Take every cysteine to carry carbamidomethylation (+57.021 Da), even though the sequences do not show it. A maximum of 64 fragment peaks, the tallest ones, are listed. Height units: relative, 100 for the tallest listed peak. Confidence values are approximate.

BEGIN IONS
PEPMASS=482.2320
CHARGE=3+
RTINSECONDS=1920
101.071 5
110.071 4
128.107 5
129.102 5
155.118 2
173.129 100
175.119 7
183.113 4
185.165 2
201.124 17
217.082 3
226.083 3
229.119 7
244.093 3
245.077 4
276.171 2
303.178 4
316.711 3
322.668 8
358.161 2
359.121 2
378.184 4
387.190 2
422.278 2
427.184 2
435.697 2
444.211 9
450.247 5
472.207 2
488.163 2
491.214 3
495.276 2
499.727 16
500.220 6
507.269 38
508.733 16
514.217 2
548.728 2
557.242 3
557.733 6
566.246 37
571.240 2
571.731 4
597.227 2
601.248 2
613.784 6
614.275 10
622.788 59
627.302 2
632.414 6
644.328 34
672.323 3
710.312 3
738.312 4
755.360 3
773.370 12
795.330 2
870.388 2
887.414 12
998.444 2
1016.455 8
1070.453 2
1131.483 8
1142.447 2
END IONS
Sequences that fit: {"TVLDENEHGFQR": "very high, 99%"}
Modifications: none; Monoisotopic mass: 1443.6743 Da; Mass error: -0.1 ppm; Explained intensity: 89%; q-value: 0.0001; Protein's organism: Pisum sativum; Precursor neutral mass: 1443.674 Da; Order not shown by the fragments: T1-V2
Peak identities: 101.07 imm Q | 110.07 imm H | 173.13 a2 | 175.12 y1 | 183.11 b2-H2O | 201.12 b2 | 217.08 internal DE-CO | 226.08 internal EN-H2O | 229.12 internal LD | 244.09 internal EN | 245.08 internal DE | 303.18 y2 | 322.67 y5 2+ | 358.16 internal LDE | 359.12 internal DEN | 378.18 y6-H2O 2+ | 387.19 y6 2+ | 435.70 y7-NH3 2+ | 444.21 y7 2+ | 450.25 y3 | 472.21 internal LDEN | 488.16 internal DENE | 499.73 y8-H2O 2+ | 500.22 y8-NH3 2+ | 507.27 y4 | 508.73 y8 2+ | 557.24 y9-H2O 2+ | 557.73 y9-NH3 2+ | 566.25 y9 2+ | 613.78 y10-H2O 2+ | 614.28 y10-NH3 2+ | 622.79 y10 2+ | 627.30 y5-NH3 | 644.33 y5 | 672.32 b6 | 755.36 y6-H2O | 773.37 y6 | 870.39 y7-NH3 | 887.41 y7 | 998.44 y8-H2O | 1016.46 y8 | 1131.48 y9

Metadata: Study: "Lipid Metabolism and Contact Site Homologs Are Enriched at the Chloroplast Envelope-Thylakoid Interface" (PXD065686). The origin of the sample is Lathyrus oleraceus. Recorded for this sample: material: chloroplast membrane fraction; extract: sucrose gradient membrane fraction, in-gel tryptic digest. The proteins underwent trypsin digestion. The data come from Orbitrap Eclipse.